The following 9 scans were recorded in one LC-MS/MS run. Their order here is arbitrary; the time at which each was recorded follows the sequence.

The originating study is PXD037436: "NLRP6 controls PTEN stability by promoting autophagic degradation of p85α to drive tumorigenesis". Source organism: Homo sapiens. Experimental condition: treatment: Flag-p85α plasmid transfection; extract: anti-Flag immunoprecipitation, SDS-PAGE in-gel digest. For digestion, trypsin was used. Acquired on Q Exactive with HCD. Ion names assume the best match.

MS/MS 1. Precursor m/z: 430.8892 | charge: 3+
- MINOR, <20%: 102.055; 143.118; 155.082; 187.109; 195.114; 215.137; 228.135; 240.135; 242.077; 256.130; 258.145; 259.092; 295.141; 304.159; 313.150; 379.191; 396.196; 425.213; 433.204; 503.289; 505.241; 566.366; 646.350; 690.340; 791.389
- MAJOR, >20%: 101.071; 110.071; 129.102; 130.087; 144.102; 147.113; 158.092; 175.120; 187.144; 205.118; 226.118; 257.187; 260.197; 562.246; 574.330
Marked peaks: 102.055 [imm E], 158.092 [y1-NH3], 175.120 [y1], 240.135 [b2-H2O], 258.145 [b2], 304.159 [y2], 396.196 [y6²⁺], 425.213 [p-NH3³⁺], 433.204 [y3], 562.246 [y4], 690.340 [y5], 791.389 [y6]
Sequence: KEEITKEEER - 99%
tR = 13.4 min

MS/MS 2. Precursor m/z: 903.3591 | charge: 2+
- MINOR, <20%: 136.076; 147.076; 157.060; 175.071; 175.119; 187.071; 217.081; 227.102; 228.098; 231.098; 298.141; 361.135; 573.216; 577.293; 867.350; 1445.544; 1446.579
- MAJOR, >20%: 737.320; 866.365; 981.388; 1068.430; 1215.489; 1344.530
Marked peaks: 147.076 [a2], 157.060 [b2-H2O], 175.071 [b2], 175.119 [y1], 187.071 [int. AD], 217.081 [int. DT], 228.098 [b3-H2O], 231.098 [int. TE], 361.135 [b4], 573.216 [b6-H2O], 577.293 [y5], 737.320 [y6], 866.365 [y7], 981.388 [y8], 1068.430 [y9], 1215.489 [y10], 1344.530 [y11]
Sequence: SSADTEFSDEC[Carbamidomethyl]TTAER - 99%
tR = 29.5 min

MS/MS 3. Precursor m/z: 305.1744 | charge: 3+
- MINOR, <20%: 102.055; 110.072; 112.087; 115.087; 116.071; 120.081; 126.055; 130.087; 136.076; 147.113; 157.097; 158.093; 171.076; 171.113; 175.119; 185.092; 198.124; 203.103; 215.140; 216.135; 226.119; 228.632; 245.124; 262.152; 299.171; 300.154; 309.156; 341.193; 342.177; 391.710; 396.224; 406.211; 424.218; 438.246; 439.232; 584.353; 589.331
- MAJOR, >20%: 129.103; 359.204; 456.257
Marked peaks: 102.055 [imm E], 112.087 [imm R-NH3], 157.097 [int. PS-CO], 158.093 [y1-NH3], 175.119 [y1], 185.092 [int. PS], 198.124 [int. SK-H2O], 215.140 [a2], 216.135 [int. SK], 228.632 [y4²⁺], 245.124 [y2-NH3], 262.152 [y2], 299.171 [p-H2O³⁺], 341.193 [y3-H2O], 342.177 [y3-NH3], 359.204 [y3], 391.710 [y7-H2O²⁺], 438.246 [y4-H2O], 439.232 [y4-NH3], 456.257 [y4], 584.353 [y5]
Sequence: LESKPPSR - 99%
tR = 9.6 min

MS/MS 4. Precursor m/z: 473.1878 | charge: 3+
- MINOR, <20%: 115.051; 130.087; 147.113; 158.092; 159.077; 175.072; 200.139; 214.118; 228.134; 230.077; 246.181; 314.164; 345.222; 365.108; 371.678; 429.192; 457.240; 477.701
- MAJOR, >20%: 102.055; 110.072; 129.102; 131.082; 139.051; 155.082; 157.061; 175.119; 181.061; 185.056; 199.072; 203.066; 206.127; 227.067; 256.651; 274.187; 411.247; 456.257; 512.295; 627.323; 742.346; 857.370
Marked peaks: 102.055 [a1], 110.072 [imm H], 158.092 [y1-NH3], 175.072 [int. DS-CO], 175.119 [y1], 185.056 [int. DS-H2O], 203.066 [int. DS], 206.127 [y3²⁺], 227.067 [b2-H2O], 230.077 [int. DN], 256.651 [y4²⁺], 274.187 [y2], 314.164 [y5²⁺], 371.678 [y6²⁺], 411.247 [y3], 429.192 [y7²⁺], 477.701 [y8-NH3²⁺], 512.295 [y4], 627.323 [y5], 742.346 [y6], 857.370 [y7]
Sequence: EDSDNDDDTHVR - 99%
tR = 9.6 min

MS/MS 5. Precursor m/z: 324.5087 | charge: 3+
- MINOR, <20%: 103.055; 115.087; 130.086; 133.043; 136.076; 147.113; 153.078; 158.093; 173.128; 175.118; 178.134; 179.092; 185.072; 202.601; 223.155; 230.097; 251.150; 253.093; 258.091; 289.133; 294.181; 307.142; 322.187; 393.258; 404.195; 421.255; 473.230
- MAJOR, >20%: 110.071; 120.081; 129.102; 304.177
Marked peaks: 110.071 [imm H], 120.081 [imm F], 129.102 [y1-H2O], 130.086 [y1-NH3], 133.043 [imm C(cam)], 147.113 [y1], 202.601 [y3²⁺], 223.155 [a2], 230.097 [int. PC[Carbamidomethyl]-CO], 251.150 [b2], 258.091 [int. PC[Carbamidomethyl]], 289.133 [y2-H2O], 304.177 [b3-H2O], 307.142 [y2], 322.187 [b3], 393.258 [a4], 404.195 [y3], 421.255 [b4]
Sequence: HIAVFPC[Carbamidomethyl]K - 99%
tR = 31.4 min

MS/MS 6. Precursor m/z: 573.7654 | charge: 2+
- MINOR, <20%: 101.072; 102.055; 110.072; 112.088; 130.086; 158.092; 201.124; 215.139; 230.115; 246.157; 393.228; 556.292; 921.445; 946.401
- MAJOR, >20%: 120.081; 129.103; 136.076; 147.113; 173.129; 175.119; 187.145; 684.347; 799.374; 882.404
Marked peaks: 101.072 [imm Q], 112.088 [imm R-NH3], 120.081 [imm F], 136.076 [imm Y], 158.092 [y1-NH3], 173.129 [a2], 175.119 [y1], 201.124 [b2], 246.157 [y2], 393.228 [y3], 556.292 [y4], 684.347 [y5], 799.374 [y6], 946.401 [y7]
Sequence: SLM[Oxidation]DQYFAR - 99%
tR = 40.3 min

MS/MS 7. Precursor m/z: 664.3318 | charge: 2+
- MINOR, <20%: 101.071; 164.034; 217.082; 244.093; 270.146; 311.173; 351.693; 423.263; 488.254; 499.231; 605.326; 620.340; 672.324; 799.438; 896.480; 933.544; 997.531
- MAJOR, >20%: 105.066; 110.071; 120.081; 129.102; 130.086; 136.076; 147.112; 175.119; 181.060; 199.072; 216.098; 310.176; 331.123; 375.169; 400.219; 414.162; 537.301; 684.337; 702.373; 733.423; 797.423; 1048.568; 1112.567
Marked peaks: 101.071 [imm Q], 129.102 [y1-H2O], 130.086 [y1-NH3], 136.076 [imm Y], 147.112 [y1], 199.072 [b2-NH3], 216.098 [b2], 217.082 [int. DT], 244.093 [int. QD], 310.176 [y2], 331.123 [b3], 375.169 [int. LM[Oxidation]N], 414.162 [b4-H2O], 423.263 [y3], 488.254 [int. LM[Oxidation]NL], 537.301 [y4], 620.340 [y5-CH4SO], 684.337 [y5], 733.423 [y6-CH4SO], 797.423 [y6], 896.480 [y7], 933.544 [y8-CH4SO], 997.531 [y8], 1048.568 [y9-CH4SO], 1112.567 [y9]
Sequence: SQDTVLM[Oxidation]NLYK - 99%
tR = 49.4 min

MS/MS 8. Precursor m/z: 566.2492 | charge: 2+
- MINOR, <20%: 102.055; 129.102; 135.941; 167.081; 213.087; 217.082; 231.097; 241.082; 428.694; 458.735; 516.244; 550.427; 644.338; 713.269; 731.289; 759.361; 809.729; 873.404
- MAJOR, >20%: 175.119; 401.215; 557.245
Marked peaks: 102.055 [a1], 175.119 [y1], 213.087 [int. DP], 231.097 [a2], 241.082 [b2-H2O], 401.215 [y3], 428.694 [y7-NH3²⁺], 516.244 [y4], 557.245 [p-H2O²⁺], 644.338 [y5], 713.269 [b6-H2O], 731.289 [b6], 759.361 [y6], 873.404 [y7]
Sequence: EENDKDPER - 99%
tR = 8.6 min

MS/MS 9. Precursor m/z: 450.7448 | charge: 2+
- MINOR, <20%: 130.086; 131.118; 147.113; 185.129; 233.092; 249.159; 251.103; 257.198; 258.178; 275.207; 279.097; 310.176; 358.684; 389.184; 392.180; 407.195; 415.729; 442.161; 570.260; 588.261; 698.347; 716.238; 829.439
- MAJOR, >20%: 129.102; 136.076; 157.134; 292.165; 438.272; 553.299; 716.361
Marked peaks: 129.102 [y1-H2O], 130.086 [y1-NH3], 136.076 [imm Y], 147.113 [y1], 157.134 [a2], 185.129 [b2], 251.103 [int. YD-CO], 257.198 [y2-H2O], 258.178 [y2-NH3], 275.207 [y2], 279.097 [int. YD], 292.165 [int. YK], 358.684 [y5²⁺], 392.180 [int. LYD], 407.195 [int. DYK], 438.272 [y3], 442.161 [int. YDY], 553.299 [y4], 570.260 [int. YDYK], 698.347 [y5-H2O], 716.361 [y5], 829.439 [y6]
Sequence: ALYDYKK - 99%
tR = 21.8 min